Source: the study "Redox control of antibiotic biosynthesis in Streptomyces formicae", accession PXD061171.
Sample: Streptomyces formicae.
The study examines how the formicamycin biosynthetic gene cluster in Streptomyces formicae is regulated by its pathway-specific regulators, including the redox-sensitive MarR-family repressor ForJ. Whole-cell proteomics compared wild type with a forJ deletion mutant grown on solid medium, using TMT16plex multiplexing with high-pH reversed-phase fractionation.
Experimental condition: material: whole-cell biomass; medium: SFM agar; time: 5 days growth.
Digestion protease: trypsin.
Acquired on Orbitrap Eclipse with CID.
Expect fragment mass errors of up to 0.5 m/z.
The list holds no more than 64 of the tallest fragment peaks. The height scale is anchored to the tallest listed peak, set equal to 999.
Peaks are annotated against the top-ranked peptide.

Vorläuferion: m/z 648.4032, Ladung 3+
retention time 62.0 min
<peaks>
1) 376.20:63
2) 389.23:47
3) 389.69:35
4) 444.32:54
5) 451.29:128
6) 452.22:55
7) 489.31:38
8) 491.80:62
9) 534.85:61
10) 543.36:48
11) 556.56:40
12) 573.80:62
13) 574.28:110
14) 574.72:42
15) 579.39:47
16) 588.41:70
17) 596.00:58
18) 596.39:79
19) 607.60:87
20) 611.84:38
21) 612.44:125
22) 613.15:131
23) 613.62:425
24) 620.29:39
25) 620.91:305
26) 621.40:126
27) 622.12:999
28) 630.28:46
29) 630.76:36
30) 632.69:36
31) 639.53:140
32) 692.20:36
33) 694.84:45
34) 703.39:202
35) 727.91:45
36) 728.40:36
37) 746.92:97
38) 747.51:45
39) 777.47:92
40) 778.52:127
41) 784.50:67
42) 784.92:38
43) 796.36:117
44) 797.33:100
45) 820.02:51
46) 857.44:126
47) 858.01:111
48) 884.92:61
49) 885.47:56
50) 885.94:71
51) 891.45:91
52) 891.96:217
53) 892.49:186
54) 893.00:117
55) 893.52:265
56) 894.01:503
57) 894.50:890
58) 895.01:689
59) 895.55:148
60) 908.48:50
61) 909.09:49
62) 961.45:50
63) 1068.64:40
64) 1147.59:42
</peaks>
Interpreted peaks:
  376.20 b1+
  451.29 y1+
  489.31 b2+
  556.56 y4++
  588.41 b3+
  620.91 y5++
  703.39 b4+
  727.91 y7++
  746.92 b8++
  784.50 y8++
  961.45 b6+
Best hit: [TMTpro]-ALVDEEVK[TMTpro]K[TMTpro] 90%
Modified residues: a TMTpro tag on the N-terminus, a TMTpro tag on K8 and a TMTpro tag on K9; Mass error: -2.2 ppm; Matched intensity: 13%; Bonds covered: 7 of 8; Protein: ATP-dependent zinc metalloprotease FtsH (ftsH, A0ABY3WJ13); Organism: Streptomyces formicae; Measured neutral mass: 1942.188 Da